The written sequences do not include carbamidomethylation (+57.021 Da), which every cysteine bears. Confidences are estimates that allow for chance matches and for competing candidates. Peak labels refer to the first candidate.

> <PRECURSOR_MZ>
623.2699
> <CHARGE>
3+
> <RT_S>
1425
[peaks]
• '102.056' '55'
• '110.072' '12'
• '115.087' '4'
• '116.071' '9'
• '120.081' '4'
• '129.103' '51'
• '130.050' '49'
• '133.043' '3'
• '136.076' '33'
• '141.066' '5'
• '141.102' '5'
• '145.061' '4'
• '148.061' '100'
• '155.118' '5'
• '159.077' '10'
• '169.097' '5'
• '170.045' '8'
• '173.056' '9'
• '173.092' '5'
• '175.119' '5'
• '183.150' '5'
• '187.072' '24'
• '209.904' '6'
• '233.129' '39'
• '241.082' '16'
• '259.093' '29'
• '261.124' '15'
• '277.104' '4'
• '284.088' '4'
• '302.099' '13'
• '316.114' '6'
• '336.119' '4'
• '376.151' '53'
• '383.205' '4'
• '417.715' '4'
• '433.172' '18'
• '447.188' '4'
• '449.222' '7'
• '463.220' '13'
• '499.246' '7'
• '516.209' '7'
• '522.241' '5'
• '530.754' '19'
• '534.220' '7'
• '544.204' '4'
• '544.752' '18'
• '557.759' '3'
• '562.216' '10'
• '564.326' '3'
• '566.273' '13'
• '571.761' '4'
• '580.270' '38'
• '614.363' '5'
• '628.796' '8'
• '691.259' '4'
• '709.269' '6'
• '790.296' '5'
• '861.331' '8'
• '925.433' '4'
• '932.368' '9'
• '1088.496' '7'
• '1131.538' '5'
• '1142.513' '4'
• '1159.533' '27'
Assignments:
ion	m/z
y1	148.061
y2	277.104
y6	709.269
b6	564.326
b8^2	383.205
b9	925.433
b9^2	463.220
b10	1088.496
b10^2	544.752
b11	1159.533
b11^2	580.270
b12^2	628.796
y1-H2O	130.050
y2-H2O	259.093
y3-H2O	316.114
y6-H2O	691.259
b3-H2O^2	141.102
b11-NH3	1142.513
b11-NH3^2	571.761
a11	1131.538
int. DG-CO	145.061
int. GE-CO	159.077
int. AP	169.097
int. DG	173.056
int. GE	187.072
int. PY-CO	233.129
int. PY	261.124
int. DGE-H2O	284.088
int. DGE	302.099
int. YDG	336.119
int. PYD	376.151
int. PYDG	433.172
int. APYD	447.188
int. PYDGE	562.216
imm E	102.056
imm H	110.072
imm C(cam)	133.043
imm Y	136.076
Proposed sequence: KVAAGHNSCYAPYDGEE
Probability: 99%
Also possible: none in contention
Molecular formula: C79H114N22O29S | Theoretical neutral mass: 1866.7843 Da | Explained intensity: 74% | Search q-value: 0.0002 | Protein: Uncharacterized protein (BOX15_Mlig020479g1, A0A267ETW0) | Protein positions: 52-68 | Taxon: Macrostomum lignano | Neutral mass: 1866.788 Da | Residues the ladder does not order: K1-H6, N7-S8, Y13-G15

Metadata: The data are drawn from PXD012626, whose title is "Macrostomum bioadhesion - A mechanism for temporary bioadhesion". The sample analysed here came from Macrostomum lignano. Conditions of this sample: strain: DV1; material: tail tissue; extract: deglycosylated. The protein sample was treated with Lys-N for digestion. Instrument: Q Exactive, HCD.